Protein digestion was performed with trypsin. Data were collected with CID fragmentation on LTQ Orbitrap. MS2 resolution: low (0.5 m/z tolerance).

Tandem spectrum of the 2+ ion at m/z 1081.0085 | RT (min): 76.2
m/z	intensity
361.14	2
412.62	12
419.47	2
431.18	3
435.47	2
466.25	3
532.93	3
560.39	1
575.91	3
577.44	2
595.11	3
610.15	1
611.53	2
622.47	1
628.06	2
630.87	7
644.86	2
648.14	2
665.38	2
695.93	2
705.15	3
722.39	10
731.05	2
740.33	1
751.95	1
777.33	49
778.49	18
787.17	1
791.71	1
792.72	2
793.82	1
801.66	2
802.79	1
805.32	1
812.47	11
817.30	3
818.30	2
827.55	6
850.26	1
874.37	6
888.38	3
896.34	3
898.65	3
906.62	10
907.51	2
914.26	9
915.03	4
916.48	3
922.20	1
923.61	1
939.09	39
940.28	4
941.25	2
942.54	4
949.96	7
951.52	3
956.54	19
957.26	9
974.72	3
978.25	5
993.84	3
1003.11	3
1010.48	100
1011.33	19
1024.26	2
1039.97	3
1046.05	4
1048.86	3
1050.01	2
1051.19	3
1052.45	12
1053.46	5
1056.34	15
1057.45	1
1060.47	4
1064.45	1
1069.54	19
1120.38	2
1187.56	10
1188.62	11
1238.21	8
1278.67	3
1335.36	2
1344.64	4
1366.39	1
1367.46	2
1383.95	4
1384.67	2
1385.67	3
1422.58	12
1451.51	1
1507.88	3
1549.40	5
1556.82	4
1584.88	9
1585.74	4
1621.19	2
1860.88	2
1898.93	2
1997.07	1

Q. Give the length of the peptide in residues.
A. The peptide is 19 residues long.

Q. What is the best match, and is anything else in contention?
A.
1. QATFEYSFIPAEPM(+15.99)GGRPF [99%]

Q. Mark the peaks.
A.
* 419.47 = y_3
* 777.33 = y_7
* 906.62 = y_8
* 1187.56 = y_11
* 1584.88 = y_14
* 1860.88 = y_16
* 577.44 = b_5
* 827.55 = b_7
* 974.72 = b_8
* 1898.93 = b_17
* 888.38 = y_8-H2O
* 431.18 = b_4-NH3
* 722.39 = b_6-H2O
* 956.54 = b_8-H2O
* 957.26 = b_8-NH3
* 1069.54 = b_9-H2O
* 778.49 = y_7 iso1
* 907.51 = y_8 iso1
* 1585.74 = y_14 iso1

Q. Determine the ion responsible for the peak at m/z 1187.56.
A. At m/z 1187.56: y_11, corresponding to the last 11 residues (IPAEPMGGRPF), charge 1+.